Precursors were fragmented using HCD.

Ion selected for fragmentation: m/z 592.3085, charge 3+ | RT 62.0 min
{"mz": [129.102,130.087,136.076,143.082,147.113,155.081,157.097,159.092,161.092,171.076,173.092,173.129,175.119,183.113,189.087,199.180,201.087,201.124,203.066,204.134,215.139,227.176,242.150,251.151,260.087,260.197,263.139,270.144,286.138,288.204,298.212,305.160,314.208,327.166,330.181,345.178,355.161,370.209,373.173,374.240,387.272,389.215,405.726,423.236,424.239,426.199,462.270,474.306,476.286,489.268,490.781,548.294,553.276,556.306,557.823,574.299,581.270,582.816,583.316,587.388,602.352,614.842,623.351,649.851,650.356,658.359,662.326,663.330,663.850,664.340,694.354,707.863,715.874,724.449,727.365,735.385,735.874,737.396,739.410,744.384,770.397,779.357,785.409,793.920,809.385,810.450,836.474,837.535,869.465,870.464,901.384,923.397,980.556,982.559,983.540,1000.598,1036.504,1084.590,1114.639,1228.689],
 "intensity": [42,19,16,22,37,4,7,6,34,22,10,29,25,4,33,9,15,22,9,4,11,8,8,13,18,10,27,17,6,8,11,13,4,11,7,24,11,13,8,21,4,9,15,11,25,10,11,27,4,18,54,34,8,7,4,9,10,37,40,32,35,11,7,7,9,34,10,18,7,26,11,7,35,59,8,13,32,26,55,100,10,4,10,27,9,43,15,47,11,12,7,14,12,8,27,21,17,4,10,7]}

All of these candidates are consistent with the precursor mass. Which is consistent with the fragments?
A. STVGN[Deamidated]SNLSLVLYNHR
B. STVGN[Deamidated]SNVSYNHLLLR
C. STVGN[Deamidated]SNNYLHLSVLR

Answer: C (STVGN[Deamidated]SNNYLHLSVLR).

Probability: 99%
Marked peaks:
y13++	744.38
y6	724.45
y7	837.54
y12++	715.87
a2	161.09
y11++	658.36
b2	189.09
y5	587.39
y13-NH3++	735.87
y14++	793.92
y4	474.31
y1	175.12
b4	345.18
b2-H2O	171.08
y8	1000.60
internal GN[Deamidated]S	260.09
b3-H2O	270.14
imm(Y)	136.08
y13-H2O++	735.39
b4-H2O	327.17
y10++	614.84
y9	1114.64
y14-NH3++	785.41
y11-NH3++ 13C	650.36
y2	288.20
internal TVGN[Deamidated]	373.17
y11-NH3++	649.85
y10	1228.69
y9++	557.82
y3	387.27